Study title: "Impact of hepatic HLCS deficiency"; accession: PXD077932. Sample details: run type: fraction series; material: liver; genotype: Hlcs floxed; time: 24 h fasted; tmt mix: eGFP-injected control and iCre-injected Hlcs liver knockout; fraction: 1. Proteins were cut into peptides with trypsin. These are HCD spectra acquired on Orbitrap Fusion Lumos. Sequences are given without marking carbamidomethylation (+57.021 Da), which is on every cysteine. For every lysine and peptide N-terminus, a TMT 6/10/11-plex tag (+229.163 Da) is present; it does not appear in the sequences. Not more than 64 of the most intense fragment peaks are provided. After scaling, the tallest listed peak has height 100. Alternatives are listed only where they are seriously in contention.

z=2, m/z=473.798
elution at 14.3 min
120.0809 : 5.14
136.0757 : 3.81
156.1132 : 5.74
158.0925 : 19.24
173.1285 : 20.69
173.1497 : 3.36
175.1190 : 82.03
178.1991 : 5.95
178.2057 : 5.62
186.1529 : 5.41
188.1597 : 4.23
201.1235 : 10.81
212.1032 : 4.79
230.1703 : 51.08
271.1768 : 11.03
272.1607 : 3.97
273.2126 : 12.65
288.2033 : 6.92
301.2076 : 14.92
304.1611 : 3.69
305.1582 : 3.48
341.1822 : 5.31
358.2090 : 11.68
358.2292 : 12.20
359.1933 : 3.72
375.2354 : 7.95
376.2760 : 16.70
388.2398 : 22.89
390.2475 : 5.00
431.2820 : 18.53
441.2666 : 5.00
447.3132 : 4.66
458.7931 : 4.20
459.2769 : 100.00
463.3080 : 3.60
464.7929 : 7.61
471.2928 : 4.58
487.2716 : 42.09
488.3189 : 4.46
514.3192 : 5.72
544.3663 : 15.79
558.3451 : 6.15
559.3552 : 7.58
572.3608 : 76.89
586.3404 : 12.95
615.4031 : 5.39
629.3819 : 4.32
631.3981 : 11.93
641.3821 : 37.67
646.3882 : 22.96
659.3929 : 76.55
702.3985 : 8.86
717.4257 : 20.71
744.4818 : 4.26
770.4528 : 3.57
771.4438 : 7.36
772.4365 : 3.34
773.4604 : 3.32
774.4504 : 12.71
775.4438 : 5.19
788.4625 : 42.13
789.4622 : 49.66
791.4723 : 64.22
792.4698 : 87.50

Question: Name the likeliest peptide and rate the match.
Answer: ASAISIR (fairly confident, 90%); else ASAISLR (doubtful, 10%)

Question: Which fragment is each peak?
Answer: y1-NH3 = 158.09, internal IS-CO = 173.13, y1 = 175.12, internal IS = 201.12, tag ion = 230.17, y2-NH3 = 271.18, internal SAI = 272.16, a1 = 273.21, y2 = 288.20, b1 = 301.21, y3-NH3 = 358.21, internal SAIS = 359.19, y3 = 375.24, b2 = 388.24, a3 = 431.28, b3-H2O = 441.27, b3 = 459.28, precursor-H2O^2 = 464.79, y4-NH3 = 471.29, y4 = 488.32, a4 = 544.37, y5 = 559.36, b4 = 572.36, a5 = 631.40, b5-H2O = 641.38, y6 = 646.39, b5 = 659.39

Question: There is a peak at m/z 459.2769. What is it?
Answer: The peak at m/z 459.2769 is b3: the first 3 residues (ASA), charge 1+.

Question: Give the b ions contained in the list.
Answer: b1, b2, b3, b4 and b5.

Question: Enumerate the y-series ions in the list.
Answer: y1, y2, y3, y4, y5 and y6.